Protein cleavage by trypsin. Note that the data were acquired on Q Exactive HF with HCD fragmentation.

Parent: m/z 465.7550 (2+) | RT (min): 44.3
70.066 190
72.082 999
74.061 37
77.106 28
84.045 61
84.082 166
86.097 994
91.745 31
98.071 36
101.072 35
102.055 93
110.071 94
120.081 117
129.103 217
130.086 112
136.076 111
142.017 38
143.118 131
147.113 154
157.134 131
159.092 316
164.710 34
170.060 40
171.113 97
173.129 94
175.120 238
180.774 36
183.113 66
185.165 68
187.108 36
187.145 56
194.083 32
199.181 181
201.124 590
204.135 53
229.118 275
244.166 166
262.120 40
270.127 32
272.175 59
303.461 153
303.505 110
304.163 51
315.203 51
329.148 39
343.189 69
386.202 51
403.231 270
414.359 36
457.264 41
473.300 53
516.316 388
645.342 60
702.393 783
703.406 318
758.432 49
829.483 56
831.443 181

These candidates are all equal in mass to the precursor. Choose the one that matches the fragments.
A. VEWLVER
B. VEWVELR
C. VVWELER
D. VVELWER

Candidate A: VEWLVER.

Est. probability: 0.99
Interpreted peaks: 72.082 (imm V); 84.045 (imm E-H2O); 86.097 (imm L/I); 102.055 (imm E); 159.092 (imm W); 175.120 (y_1); 201.124 (a_2); 229.118 (b_2); 304.163 (y_2); 343.189 (y_5-NH3++); 386.202 (y_3-NH3); 403.231 (y_3); 516.316 (y_4); 702.393 (y_5); 831.443 (y_6)